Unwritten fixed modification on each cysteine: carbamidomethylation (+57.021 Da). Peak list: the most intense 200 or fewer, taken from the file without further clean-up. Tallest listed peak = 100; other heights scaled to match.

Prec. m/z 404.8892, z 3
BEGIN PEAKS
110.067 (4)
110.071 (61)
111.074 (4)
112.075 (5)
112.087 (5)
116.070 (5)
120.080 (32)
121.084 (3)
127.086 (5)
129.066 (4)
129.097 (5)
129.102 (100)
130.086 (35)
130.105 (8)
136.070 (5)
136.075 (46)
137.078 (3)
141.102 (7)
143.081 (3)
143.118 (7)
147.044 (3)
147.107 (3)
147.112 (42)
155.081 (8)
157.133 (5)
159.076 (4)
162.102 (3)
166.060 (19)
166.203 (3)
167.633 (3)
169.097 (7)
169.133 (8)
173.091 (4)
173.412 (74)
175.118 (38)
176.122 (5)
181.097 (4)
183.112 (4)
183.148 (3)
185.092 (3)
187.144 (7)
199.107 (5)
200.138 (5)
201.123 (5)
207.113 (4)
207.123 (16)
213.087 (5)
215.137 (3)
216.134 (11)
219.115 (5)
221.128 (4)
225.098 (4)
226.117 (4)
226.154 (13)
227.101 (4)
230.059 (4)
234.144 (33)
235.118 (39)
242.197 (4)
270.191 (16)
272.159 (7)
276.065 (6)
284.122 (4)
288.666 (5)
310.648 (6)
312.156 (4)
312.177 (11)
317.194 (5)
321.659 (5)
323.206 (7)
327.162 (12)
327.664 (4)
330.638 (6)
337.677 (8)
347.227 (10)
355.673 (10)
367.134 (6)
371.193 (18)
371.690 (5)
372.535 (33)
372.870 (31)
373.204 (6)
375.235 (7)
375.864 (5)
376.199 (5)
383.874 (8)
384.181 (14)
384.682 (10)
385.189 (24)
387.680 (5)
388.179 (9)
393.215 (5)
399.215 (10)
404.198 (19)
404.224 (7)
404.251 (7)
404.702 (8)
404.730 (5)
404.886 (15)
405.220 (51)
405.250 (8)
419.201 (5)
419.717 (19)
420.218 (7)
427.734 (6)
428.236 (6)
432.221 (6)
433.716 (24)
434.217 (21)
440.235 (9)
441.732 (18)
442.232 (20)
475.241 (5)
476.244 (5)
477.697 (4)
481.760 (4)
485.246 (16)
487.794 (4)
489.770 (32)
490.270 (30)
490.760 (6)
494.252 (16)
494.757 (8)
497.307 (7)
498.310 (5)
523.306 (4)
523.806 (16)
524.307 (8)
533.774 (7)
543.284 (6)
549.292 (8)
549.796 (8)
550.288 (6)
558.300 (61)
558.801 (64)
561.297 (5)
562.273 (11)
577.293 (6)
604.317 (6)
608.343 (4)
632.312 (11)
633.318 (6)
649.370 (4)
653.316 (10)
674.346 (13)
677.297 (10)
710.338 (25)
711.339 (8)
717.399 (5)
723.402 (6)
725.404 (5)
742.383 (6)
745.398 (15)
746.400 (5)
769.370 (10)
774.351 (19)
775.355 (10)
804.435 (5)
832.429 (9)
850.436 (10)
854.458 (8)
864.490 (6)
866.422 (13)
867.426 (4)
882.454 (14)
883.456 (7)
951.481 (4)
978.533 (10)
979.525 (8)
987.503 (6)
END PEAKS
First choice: PHNDRFVLSK
ID confidence: almost certain, 99%
Modifications: none
Chemical formula: C54H85N17O15
Error: +3.8 ppm
Intensity explained: 42%
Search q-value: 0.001
Protein: Transketolase (TKT, P29401)
Location: 66-75
Peptide ends: one end was not made by the enzyme
Order taken from the database: none
Ion assignments: 110.071 (imm. H), 111.074 (imm. H M+1), 112.087 (imm. R-NH3), 120.080 (imm. F), 121.084 (imm. F M+1), 129.102 (y1-H2O), 130.086 (y1-NH3), 130.105 (y1-H2O M+1), 147.112 (y1), 207.123 (a2), 215.137 (y4-NH3++), 216.134 (y2-H2O), 234.144 (y2), 235.118 (b2), 310.648 (b5++), 347.227 (y3), 367.134 (internal HND), 372.535 (y9+++), 372.870 (y9+++ M+1), 373.204 (y9+++ M+2), 375.235 (y6++), 384.181 (b6++), 384.682 (b6++ M+1), 399.215 (precursor-NH3+++), 404.886 (precursor+++), 419.201 (internal DRF), 433.716 (b7++), 434.217 (b7++ M+1), 489.770 (y8++), 490.270 (y8++ M+1), 533.774 (b9++), 549.292 (y9-H2O++), 549.796 (y9-H2O++ M+1), 558.300 (y9++), 558.801 (y9++ M+1), 864.490 (y7), 866.422 (b7), 867.426 (b7 M+1), 978.533 (y8)

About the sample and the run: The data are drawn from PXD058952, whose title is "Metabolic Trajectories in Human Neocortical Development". Species: Homo sapiens. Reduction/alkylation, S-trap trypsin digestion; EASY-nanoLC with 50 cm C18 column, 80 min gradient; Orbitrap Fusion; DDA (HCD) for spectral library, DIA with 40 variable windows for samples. Digested with trypsin. The mass spectrometer used was Orbitrap Fusion, with HCD as the fragmentation method.